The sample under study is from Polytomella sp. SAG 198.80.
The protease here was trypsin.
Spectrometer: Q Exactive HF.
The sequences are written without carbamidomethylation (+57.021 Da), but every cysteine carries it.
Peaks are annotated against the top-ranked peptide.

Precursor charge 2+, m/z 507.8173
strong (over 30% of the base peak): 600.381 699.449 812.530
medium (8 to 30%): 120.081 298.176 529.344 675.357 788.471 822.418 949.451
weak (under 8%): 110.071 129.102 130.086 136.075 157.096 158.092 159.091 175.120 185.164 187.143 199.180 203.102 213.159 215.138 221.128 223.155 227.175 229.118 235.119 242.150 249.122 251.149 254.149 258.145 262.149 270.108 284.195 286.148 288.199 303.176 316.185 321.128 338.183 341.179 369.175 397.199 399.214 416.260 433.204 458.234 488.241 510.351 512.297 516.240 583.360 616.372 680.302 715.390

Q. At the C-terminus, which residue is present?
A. It is arginine (R).

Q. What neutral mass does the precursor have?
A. Applying (m/z − 1.00728) × 2 yields 1013.620 Da.

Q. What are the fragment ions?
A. y1 +R = 175.120 | y2 +Q = 303.176 | y3 +L = 416.260 | y4 +L = 529.344 | y5 +A = 600.381 | y6 +V = 699.449 | y7 +L = 812.530 | b2 +TT = 203.102 | b3 +L = 316.185 | y1-NH3 = 158.092 | y2-NH3 = 286.148 | y5-NH3 = 583.360 | b3-H2O = 298.176 | int(LV-CO) = 185.164 | int(TL-CO) = 187.143 | int(LL-CO) = 199.180 | int(LV) = 213.159 | int(TL) = 215.138 | int(LL) = 227.175 | int(LQ) = 242.150 | int(LVA) = 284.195

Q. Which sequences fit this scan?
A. TTLVALLQR [0.99]

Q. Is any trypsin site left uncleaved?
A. There are none.

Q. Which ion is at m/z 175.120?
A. Assignment for m/z 175.120: y1, i.e. the last residue (R), charge 1+.

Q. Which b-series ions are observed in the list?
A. b2 and b3.